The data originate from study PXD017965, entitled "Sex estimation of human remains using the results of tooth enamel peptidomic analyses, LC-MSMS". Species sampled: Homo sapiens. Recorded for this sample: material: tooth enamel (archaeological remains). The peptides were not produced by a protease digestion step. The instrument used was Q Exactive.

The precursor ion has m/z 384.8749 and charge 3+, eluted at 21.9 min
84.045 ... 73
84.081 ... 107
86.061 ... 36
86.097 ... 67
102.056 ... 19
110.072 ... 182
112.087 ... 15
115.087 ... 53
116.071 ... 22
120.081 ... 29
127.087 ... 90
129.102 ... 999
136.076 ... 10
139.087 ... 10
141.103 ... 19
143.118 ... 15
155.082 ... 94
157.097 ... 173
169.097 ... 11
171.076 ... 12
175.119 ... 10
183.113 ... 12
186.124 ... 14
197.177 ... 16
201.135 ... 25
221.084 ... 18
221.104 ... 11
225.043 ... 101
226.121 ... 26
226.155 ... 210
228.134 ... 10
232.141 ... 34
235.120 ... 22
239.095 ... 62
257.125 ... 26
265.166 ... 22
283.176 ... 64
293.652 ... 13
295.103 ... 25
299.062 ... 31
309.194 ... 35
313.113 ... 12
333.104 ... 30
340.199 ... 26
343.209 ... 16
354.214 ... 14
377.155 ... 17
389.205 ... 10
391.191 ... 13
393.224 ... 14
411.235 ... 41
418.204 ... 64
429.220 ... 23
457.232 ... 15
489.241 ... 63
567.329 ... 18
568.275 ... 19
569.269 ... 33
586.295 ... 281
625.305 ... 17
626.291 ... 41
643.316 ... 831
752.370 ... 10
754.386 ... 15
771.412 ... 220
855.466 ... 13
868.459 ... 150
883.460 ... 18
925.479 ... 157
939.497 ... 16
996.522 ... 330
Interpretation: GVAGPKGPAGERG
How sure: very high
Chemical formula: C48H81N17O16 | Theoretical neutral mass: 1151.6047 Da | Precursor error: -1.6 ppm | Matched intensity: 79% | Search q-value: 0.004 | Taxon: Homo sapiens | Precursor neutral mass: 1151.603 Da
Peak labels: imm E-H2O 84.045, imm K-NH3 84.081, imm E 102.056, imm R-NH3 112.087, GP-CO internal 127.087, a2 129.102, b2-H2O 139.087, PA-CO internal 141.103, GP internal 155.082, b2 157.097, PA internal 169.097, KG internal 186.124, PK internal 226.155, b3 228.134, y2 232.141, GPK internal 283.176, y6(2+) 293.652, GPKG internal 340.199, AGPK internal 354.214, y4 418.204, y5 489.241, b7 567.329, y6-NH3 569.269, y6 586.295, y7-H2O 625.305, y7-NH3 626.291, y7 643.316, y8-NH3 754.386, y8 771.412, y9 868.459, y10 925.479, y11 996.522